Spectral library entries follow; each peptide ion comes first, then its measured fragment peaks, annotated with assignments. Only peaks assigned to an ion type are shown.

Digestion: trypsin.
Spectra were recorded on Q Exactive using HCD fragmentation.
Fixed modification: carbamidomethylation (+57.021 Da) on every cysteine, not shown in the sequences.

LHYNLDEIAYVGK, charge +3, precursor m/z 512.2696
m=102.0555 h=217 (E immonium)
m=110.0718 h=570 (H immonium)
m=129.1025 h=258 (y1-H2O)
m=130.0869 h=161 (y1-NH3)
m=136.0760 h=999 (Y immonium)
m=147.1132 h=262 (y1)
m=204.1349 h=332 (y2)
m=251.1501 h=296 (b2)
m=303.2053 h=220 (y3)
m=414.2145 h=129 (b3)
m=466.2677 h=148 (y4)
m=528.2583 h=223 (b4)
m=537.3051 h=387 (y5)
m=756.3716 h=128 (b6)
m=885.4107 h=184 (b7)
Est. probability: 0.99

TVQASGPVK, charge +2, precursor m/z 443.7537
m=101.0716 h=182 (Q immonium)
m=129.1026 h=269 (y1-H2O)
m=130.0866 h=97 (y1-NH3)
m=147.1131 h=204 (y1)
m=173.1288 h=999 (a2)
m=201.1236 h=193 (b2)
m=487.2893 h=134 (y5)
m=558.3287 h=178 (y6)
m=668.3716 h=105 (y7-H2O)
m=669.3579 h=272 (y7-NH3)
m=686.3780 h=425 (y7)
Est. probability: 0.85
Alternative assignments: TVQASGVPK (0.15)

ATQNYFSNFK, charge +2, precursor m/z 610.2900
m=101.0714 h=683 (Q immonium)
m=120.0813 h=685 (F immonium)
m=129.1027 h=465 (y1-H2O)
m=130.0872 h=375 (y1-NH3)
m=136.0760 h=831 (Y immonium)
m=145.0972 h=604 (a2)
m=147.1129 h=523 (y1)
m=155.0823 h=362 (b2-H2O)
m=173.0922 h=397 (b2)
m=212.1023 h=197 (internal TQ-H2O)
m=230.1137 h=191 (internal TQ)
m=243.1093 h=100 (internal QN)
m=283.1412 h=354 (b3-H2O)
m=294.1814 h=313 (y2)
m=408.2206 h=309 (y3)
m=477.2466 h=168 (y4-H2O)
m=478.2292 h=96 (y4-NH3)
m=495.2567 h=919 (y4)
m=515.2440 h=456 (y8-H2O^2)
m=642.3274 h=994 (y5)
m=805.3892 h=824 (y6)
m=902.4042 h=212 (y7-NH3)
m=919.4332 h=999 (y7)
m=1030.4572 h=480 (y8-NH3)
Est. probability: 0.99

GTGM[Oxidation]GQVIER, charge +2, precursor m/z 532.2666
m=102.0555 h=453 (E immonium)
m=175.1194 h=999 (y1)
m=198.0877 h=240 (b3-H2O)
m=304.1610 h=304 (y2)
m=417.2464 h=889 (y3)
m=516.3155 h=328 (y4)
m=701.3951 h=675 (y6)
Est. probability: 0.90